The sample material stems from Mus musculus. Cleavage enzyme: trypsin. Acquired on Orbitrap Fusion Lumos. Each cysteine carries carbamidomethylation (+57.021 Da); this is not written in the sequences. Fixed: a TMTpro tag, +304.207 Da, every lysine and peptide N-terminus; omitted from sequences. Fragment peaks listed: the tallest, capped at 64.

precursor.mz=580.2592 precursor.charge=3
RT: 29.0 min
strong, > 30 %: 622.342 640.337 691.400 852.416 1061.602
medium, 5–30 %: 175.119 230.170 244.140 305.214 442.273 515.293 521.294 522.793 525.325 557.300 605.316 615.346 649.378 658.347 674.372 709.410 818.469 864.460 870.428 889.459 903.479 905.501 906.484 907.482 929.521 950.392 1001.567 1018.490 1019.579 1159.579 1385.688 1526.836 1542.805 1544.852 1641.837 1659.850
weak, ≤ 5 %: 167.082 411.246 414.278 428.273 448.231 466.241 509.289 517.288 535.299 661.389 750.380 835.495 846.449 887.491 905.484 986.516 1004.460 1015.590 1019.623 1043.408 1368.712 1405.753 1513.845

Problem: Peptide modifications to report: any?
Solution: Yes. Modification entry: phosphorylation on T3 and phosphorylation on S7.

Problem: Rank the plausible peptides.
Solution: HDT(ph)PDPS(ph)PPRR
How sure: almost certain, 99%
Alternative assignments: -

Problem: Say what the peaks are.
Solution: y1+ 175.119, y3+ 428.273, y4+ 525.325, b1+ 442.273, b2+ 557.300, b5+ 950.392, y3-NH3+ 411.246, y6-H3PO4+ 691.400, y8-H3PO4+ 903.479, b3-H3PO4+ 640.337, b5-H3PO4+ 852.416, a1+ 414.278, whole tag 305.214